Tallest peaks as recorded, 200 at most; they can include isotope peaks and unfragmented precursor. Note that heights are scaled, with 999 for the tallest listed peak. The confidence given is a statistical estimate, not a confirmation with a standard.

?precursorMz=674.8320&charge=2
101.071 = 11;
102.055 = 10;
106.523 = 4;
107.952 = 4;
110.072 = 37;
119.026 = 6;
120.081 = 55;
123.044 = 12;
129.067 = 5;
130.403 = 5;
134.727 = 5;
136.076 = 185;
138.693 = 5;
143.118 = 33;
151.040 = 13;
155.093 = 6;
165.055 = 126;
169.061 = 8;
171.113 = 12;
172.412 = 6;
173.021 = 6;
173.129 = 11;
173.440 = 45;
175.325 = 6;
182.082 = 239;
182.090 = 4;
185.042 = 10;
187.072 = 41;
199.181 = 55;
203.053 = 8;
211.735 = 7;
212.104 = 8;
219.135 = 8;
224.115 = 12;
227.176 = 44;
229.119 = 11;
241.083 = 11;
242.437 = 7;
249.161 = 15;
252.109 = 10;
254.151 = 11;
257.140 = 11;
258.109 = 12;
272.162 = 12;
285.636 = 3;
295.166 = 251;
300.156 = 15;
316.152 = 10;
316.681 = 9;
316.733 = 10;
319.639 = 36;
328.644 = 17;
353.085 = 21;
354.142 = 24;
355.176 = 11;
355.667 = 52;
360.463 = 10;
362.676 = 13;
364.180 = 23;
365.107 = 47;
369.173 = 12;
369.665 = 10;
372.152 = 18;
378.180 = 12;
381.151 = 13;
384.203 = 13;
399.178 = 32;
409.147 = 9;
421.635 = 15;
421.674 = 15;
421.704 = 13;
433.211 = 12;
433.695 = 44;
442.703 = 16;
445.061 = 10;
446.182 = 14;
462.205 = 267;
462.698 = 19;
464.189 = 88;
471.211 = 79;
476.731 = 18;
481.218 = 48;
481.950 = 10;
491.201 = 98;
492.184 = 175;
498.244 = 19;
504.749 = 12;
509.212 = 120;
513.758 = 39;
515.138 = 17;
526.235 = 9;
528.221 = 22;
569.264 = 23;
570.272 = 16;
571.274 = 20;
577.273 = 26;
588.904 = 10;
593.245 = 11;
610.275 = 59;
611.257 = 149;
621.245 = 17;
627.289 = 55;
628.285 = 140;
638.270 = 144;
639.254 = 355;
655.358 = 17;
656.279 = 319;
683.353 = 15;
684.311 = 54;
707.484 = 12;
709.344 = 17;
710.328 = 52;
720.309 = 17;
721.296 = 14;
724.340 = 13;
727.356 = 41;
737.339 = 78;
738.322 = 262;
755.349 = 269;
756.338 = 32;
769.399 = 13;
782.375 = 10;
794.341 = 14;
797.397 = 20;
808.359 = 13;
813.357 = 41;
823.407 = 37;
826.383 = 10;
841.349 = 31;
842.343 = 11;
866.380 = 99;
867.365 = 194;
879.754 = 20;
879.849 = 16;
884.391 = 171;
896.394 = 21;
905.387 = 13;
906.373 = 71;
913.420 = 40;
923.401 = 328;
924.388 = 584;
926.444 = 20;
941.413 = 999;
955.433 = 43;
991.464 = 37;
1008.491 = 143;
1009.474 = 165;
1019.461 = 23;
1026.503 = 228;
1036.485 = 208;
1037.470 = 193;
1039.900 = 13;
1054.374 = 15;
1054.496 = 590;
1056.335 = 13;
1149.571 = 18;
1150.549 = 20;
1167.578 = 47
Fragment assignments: 182.08 [y1]; 295.17 [y2]; 258.11 [b2]; 372.15 [b3]; 509.21 [b4]; 656.28 [b5]; 328.64 [b5^2]; 755.35 [b6]; 378.18 [b6^2]; 884.39 [b7]; 442.70 [b7^2]; 941.41 [b8]; 471.21 [b8^2]; 1054.50 [b9]; 1167.58 [b10]; 241.08 [b2-NH3]; 354.14 [b3-H2O]; 491.20 [b4-H2O]; 492.18 [b4-NH3]; 638.27 [b5-H2O]; 639.25 [b5-NH3]; 319.64 [b5-H2O^2]; 737.34 [b6-H2O]; 738.32 [b6-NH3]; 369.17 [b6-H2O^2]; 369.67 [b6-NH3^2]; 866.38 [b7-H2O]; 867.37 [b7-NH3]; 433.70 [b7-H2O^2]; 923.40 [b8-H2O]; 924.39 [b8-NH3]; 462.21 [b8-H2O^2]; 462.70 [b8-NH3^2]; 1036.49 [b9-H2O]; 1037.47 [b9-NH3]; 1149.57 [b10-H2O]; 1150.55 [b10-NH3]; 101.07 [a1]; 481.22 [a4]; 628.29 [a5]; 727.36 [a6]; 913.42 [a8]; 1026.50 [a9]; 143.12 [internal-GL-CO]; 169.06 [internal-EG-H2O]; 171.11 [internal-GL]; 187.07 [internal-EG]; 199.18 [internal-LL-CO]; 224.12 [internal-NH-CO]; 227.18 [internal-LL]; 229.12 [internal-VE]; 252.11 [internal-NH]; 300.16 [internal-EGL]; 381.15 [internal-ENH]; 384.20 [internal-HFV]; 399.18 [internal-NHF]; 433.21 [internal-FVEG]; 498.24 [internal-NHFV]; 528.22 [internal-ENHF]; 102.06 [E immonium]; 110.07 [H immonium]; 120.08 [F immonium]; 136.08 [Y immonium]
Peptide call: QENHFVEGLLY
Assignment confidence: high
Competing matches: none
Mods: none | Chemical formula: C62H89N15O19 | Share of listed intensity explained: 77% | Bond coverage: 9 of 10 | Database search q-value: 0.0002 | Taxon: Homo sapiens | Stretches of unproven order: Q1-E2

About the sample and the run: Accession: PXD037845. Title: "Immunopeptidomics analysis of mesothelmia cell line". The origin of the sample is Homo sapiens. Protease: none. The mass spectrometer used for acquisition was Orbitrap Fusion.